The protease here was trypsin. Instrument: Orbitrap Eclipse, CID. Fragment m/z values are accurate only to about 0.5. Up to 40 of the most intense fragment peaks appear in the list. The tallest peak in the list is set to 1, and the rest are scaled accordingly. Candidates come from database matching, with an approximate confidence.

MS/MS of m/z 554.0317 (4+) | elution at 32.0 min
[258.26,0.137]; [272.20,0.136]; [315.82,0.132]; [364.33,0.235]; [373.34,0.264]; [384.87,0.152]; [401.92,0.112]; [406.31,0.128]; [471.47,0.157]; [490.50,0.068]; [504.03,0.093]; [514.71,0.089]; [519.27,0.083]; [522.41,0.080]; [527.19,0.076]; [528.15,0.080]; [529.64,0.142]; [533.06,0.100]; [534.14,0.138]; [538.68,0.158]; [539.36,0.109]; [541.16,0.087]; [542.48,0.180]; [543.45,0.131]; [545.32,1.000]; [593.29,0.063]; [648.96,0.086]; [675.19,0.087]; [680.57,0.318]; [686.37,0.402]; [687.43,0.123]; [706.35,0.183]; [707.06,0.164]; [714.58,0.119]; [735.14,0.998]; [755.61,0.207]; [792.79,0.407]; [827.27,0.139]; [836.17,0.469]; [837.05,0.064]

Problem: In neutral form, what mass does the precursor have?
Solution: It comes to 2212.098 Da, via (m/z − 1.00728) × 4.

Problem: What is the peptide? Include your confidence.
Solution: [+304.2071]-THSDGPEQC[+57.0215]ELVQRPR (99%)

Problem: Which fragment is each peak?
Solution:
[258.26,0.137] ?; [272.20,0.136] y2; [315.82,0.132] b3++; [364.33,0.235] ?; [373.34,0.264] b4++; [384.87,0.152] y6++; [401.92,0.112] b5++; [406.31,0.128] b1; [471.47,0.157] y11+++; [490.50,0.068] y12+++; [504.03,0.093] ?; [514.71,0.089] b7++; [519.27,0.083] ?; [522.41,0.080] ?; [527.19,0.076] ?; [528.15,0.080] ?; [529.64,0.142] y8++; [533.06,0.100] ?; [534.14,0.138] ?; [538.68,0.158] ?; [539.36,0.109] y4-NH3; [541.16,0.087] ?; [542.48,0.180] ?; [543.45,0.131] ?; [545.32,1.000] ?; [593.29,0.063] y9++; [648.96,0.086] ?; [675.19,0.087] ?; [680.57,0.318] b15+++; [686.37,0.402] ?; [687.43,0.123] ?; [706.35,0.183] y11++; [707.06,0.164] ?; [714.58,0.119] b10-H2O++; [735.14,0.998] y12++; [755.61,0.207] ?; [792.79,0.407] y13++; [827.27,0.139] ?; [836.17,0.469] y14++; [837.05,0.064] ?

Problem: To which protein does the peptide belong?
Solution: Voltage-dependent calcium channel subunit alpha-2/delta-2 (Cacna2d2, Q6PHS9), residues 1078 to 1093.